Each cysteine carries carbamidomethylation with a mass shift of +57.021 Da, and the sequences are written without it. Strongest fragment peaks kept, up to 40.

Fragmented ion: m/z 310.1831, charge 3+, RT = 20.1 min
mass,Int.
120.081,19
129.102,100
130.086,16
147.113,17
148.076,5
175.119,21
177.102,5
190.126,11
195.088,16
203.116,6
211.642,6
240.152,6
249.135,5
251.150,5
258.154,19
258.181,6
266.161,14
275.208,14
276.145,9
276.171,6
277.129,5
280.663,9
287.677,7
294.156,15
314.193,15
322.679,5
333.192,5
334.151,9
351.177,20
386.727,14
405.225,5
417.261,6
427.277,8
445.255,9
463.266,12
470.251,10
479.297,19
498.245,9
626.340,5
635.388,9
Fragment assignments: 147.113 is y1, 275.208 is y2, 211.642 is y3^2, 479.297 is y4, 240.152 is y4^2, 635.388 is y6, 386.727 is y7^2, 258.154 is y7^3, 294.156 is b2, 351.177 is b3, 130.086 is y1-NH3, 258.181 is y2-NH3, 276.145 is b2-H2O, 129.102 is a1, 266.161 is a2, 195.088 is int. HG, 276.171 is int. FK, 333.192 is int. GFK, 120.081 is imm F
Proposed peptide: [Carbamyl]-IHGVGFKK (99%)
Modified residues: carbamylation on the N-terminus | Molecular formula: C43H69N13O10 | Theoretical neutral mass: 927.5290 Da | Cleavages seen: 7 of 7 | Source protein: Large ribosomal subunit protein eL31 (RPL31, P62899)

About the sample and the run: Organism of origin: Homo sapiens. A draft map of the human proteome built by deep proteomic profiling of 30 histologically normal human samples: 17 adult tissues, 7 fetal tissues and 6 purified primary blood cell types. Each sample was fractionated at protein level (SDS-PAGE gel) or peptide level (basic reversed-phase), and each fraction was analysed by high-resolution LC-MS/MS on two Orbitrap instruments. Proteins were cut into peptides with trypsin. Method used for fragmentation: HCD.